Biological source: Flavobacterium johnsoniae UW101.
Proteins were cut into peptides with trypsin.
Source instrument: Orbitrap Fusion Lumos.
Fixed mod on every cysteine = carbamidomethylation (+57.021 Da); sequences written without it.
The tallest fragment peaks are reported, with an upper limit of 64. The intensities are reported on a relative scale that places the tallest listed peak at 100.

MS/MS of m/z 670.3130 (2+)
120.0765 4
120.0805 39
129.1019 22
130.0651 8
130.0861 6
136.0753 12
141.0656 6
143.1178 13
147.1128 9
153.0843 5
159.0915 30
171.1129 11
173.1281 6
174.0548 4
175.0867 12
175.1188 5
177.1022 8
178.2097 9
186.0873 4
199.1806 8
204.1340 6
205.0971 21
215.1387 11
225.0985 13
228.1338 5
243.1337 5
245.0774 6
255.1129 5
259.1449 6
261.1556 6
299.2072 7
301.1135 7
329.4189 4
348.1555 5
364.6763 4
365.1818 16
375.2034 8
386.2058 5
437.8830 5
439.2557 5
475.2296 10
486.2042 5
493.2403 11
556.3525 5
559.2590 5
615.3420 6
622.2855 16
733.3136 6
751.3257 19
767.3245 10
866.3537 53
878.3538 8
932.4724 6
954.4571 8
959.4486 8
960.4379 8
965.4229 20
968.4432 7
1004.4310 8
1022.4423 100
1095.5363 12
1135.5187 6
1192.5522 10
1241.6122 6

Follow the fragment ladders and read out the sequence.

The precursor ion (m/z 670.3130, charge 2+) has a neutral mass of 1338.611 Da.

Starting from water plus a proton (19.018), the y series reads from the C-terminus:
y1 147.1128: +128.0950 = K
y? 365.1818: +218.0690 = a gap that could be A + M(+15.99), or M + S
y? 493.2403: +128.0585 = Q
y? 622.2855: +129.0452 = E
y? 751.3257: +129.0402 = E
y? 866.3537: +115.0280 = D
y? 965.4229: +99.0692 = V
y? 1022.4423: +57.0194 = G
y? 1135.5187: +113.0764 = L/I
y? 1192.5522: +57.0335 = G
Intact peptide (MH+) less the final y ion: 147.07 = F

b-ion ladder, read starting at the N-terminus, from a single proton (1.007):
b2 205.0971: +204.0898 = a gap that could be F + G
b4 375.2034: +170.1063 = a gap that could be A + V, or G + L/I

From these steps alone: FGLGVDEEQ(218.0690 Da)K. L = Leu or Ile.

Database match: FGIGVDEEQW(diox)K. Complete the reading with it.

W(diox) weighs 218.069, for the gap of 218.0690.
Peptide mass: 1338.609 Da (calculated).

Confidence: 90%
Ion assignments: 120.0805 -> Imm-F, 129.1019 -> y1-H2O+, 130.0861 -> y1-NH3+, 143.1178 -> int(GI-CO), 147.1128 -> y1+, 159.0915 -> Imm-W, 171.1129 -> int(GI), 177.1022 -> a2+, 205.0971 -> b2+, 228.1338 -> int(GIG), 245.0774 -> int(DE), 348.1555 -> y2-NH3+, 365.1818 -> y2+, 375.2034 -> b4+, 475.2296 -> y3-H2O+, 493.2403 -> y3+, 559.2590 -> y9-H2O++, 622.2855 -> y4+, 733.3136 -> y5-H2O+, 751.3257 -> y5+, 866.3537 -> y6+, 965.4229 -> y7+, 1004.4310 -> y8-H2O+, 1022.4423 -> y8+, 1135.5187 -> y9+, 1192.5522 -> y10+